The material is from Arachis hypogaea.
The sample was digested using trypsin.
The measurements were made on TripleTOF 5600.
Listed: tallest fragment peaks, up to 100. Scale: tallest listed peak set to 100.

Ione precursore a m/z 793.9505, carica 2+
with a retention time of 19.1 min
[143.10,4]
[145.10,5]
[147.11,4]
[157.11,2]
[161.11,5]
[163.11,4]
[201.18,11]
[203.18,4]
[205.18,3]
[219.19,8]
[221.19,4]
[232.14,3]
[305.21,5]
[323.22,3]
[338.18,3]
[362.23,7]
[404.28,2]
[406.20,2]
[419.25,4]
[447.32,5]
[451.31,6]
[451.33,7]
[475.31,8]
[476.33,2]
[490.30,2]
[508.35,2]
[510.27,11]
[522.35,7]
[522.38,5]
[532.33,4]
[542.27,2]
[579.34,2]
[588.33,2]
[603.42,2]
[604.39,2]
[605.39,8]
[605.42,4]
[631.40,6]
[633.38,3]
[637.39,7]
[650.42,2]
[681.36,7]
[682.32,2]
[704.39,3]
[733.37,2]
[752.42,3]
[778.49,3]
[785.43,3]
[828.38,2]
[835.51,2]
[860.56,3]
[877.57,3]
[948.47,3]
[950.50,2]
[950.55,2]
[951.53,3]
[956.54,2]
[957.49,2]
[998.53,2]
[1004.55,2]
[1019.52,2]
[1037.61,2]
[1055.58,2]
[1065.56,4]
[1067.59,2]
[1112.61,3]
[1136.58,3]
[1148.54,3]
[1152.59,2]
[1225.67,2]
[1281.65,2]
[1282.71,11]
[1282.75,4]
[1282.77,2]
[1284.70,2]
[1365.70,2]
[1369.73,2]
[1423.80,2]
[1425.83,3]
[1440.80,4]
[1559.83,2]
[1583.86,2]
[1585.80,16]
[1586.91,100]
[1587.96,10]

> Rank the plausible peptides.
[iTRAQ8plex]-GIGVFGN[Deamidated]DAK[iTRAQ8plex], very strong

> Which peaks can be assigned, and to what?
{"362.23": "b1", "447.32": "a2", "475.31": "b2", "522.35": "y2", "631.40": "b4", "637.39": "y3", "752.42": "y4", "778.49": "b5", "785.43": "prec-NH3²⁺", "835.51": "b6", "1055.58": "y7", "1065.56": "b8", "1112.61": "y8", "1136.58": "b9", "1225.67": "y9", "1586.91": "prec"}

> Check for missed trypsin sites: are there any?
No missed sites.

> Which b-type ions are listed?
b1, b2, b4, b5, b6, b8 and b9.